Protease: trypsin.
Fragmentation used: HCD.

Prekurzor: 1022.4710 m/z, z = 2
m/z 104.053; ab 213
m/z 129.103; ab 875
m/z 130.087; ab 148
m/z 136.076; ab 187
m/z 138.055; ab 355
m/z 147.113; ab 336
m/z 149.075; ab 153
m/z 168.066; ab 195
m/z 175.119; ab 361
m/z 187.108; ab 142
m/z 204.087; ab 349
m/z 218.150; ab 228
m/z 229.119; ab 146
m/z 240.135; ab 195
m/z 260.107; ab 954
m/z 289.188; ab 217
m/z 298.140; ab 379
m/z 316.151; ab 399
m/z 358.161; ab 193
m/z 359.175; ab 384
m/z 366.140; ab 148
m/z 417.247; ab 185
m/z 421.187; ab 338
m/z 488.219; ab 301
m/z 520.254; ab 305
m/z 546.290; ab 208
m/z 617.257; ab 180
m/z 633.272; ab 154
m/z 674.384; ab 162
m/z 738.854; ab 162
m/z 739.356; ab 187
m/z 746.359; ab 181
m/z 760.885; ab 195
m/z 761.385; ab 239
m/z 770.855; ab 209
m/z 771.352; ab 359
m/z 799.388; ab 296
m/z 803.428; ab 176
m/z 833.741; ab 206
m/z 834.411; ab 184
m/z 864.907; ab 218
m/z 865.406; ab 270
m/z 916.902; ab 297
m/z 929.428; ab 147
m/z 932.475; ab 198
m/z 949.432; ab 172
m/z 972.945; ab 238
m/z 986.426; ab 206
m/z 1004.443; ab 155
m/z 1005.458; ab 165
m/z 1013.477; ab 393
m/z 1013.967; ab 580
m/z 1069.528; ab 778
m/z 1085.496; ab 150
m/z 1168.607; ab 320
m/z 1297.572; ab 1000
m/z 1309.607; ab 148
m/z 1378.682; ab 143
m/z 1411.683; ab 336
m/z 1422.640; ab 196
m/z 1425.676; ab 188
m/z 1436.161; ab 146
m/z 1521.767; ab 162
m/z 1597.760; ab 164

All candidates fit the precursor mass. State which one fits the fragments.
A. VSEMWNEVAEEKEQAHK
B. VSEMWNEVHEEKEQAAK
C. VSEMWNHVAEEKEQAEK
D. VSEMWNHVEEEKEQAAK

B, namely VSEMWNEVHEEKEQAAK. The b and y ions that match come to 13 for A, 20 for B, 11 for C and 18 for D.

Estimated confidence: 0.90
Annotation: 104.053 is Imm-M, 129.103 is y1-H2O, 130.087 is y1-NH3, 147.113 is y1, 187.108 is b2, 218.150 is y2, 289.188 is y3, 298.140 is b3-H2O, 316.151 is b3, 417.247 is y4, 546.290 is y5, 633.272 is b5, 674.384 is y6, 799.388 is y13^2+, 803.428 is y7, 864.907 is y14^2+, 865.406 is y14^2+ isotope, 929.428 is y15^2+, 932.475 is y8, 949.432 is b16^2+, 972.945 is y16^2+, 1013.477 is prec-H2O^2+, 1013.967 is prec-NH3^2+, 1069.528 is y9, 1168.607 is y10, 1411.683 is y12, 1597.760 is y13